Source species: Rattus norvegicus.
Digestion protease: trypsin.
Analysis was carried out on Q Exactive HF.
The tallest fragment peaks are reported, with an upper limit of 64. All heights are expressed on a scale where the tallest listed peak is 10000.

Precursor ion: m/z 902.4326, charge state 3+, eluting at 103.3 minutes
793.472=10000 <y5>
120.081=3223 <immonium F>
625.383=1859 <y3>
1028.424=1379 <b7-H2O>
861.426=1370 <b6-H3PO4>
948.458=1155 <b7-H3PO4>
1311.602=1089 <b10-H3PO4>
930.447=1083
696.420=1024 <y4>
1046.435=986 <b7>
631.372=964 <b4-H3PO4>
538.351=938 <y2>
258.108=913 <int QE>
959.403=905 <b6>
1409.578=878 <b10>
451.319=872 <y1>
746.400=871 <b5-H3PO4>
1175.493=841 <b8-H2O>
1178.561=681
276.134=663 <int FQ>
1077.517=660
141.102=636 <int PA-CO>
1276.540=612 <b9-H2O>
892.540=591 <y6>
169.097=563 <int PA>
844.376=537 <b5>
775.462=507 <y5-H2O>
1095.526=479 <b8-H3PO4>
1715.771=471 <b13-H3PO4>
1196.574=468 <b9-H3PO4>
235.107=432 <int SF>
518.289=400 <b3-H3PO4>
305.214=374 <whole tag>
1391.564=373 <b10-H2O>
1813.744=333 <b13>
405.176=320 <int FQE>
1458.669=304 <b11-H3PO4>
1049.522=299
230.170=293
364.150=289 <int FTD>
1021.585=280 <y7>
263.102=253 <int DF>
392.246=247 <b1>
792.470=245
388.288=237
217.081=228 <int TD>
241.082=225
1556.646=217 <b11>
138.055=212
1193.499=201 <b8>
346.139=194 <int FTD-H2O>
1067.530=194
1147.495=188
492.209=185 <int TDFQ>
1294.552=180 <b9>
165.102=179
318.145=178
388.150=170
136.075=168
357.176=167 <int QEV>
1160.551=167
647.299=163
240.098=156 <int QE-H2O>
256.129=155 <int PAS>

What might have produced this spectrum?
(+304.21)-SGS(+79.97)IDDSFTDFQEVPASSK(+304.21)
Confidence: high